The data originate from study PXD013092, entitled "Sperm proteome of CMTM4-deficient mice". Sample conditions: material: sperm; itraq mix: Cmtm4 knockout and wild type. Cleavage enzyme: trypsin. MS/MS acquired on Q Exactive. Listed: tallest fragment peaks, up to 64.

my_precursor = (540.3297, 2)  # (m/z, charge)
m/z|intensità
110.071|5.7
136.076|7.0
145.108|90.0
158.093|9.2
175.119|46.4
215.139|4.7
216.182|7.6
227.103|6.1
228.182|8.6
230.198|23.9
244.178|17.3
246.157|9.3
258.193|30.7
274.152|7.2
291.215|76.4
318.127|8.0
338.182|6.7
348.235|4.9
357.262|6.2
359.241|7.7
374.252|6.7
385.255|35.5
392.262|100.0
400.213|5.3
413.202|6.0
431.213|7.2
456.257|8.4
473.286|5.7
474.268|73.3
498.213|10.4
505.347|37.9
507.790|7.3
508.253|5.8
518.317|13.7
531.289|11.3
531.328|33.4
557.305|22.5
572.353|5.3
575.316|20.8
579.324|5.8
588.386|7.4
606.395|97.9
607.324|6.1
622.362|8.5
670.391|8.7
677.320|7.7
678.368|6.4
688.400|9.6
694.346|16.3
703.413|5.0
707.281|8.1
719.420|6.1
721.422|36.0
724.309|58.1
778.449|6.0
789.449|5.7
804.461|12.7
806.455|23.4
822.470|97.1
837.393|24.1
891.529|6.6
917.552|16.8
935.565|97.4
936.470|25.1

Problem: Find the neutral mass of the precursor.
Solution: In daltons, 1078.645, from (m/z − 1.00728) × 2.

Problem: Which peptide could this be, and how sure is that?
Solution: {"(+144.10)-LTDTLTK(+144.10)": 0.99}

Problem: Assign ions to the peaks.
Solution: 392.26 (y_2) | 606.40 (y_4) | 822.47 (y_6) | 145.11 (cleaved tag) | 291.22 (y_1) | 474.27 (b_3) | 505.35 (y_3) | 721.42 (y_5) | 531.33 (prec-H2O^2) | 258.19 (b_1) | 230.20 (a_1) | 557.31 (b_4-H2O) | 575.32 (b_4) | 804.46 (y_6-H2O) | 688.40 (b_5) | 670.39 (b_5-H2O) | 456.26 (b_3-H2O) | 318.13 (TDT internal) | 359.24 (b_2) | 588.39 (y_4-H2O) | 431.21 (TDTL internal) | 374.25 (y_2-H2O) | 789.45 (b_6) | 703.41 (y_5-H2O) | 215.14 (TL internal)

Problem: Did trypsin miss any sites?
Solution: The peptide contains none.

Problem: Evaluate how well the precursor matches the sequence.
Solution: m/z calculated: 540.3312. Resulting error: -2.7 ppm.

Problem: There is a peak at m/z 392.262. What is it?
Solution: mz=392.262; ion=y_2; description=the last 2 residues (TK), charge 1+

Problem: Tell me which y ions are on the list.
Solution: y1, y2, y3, y4, y5 and y6.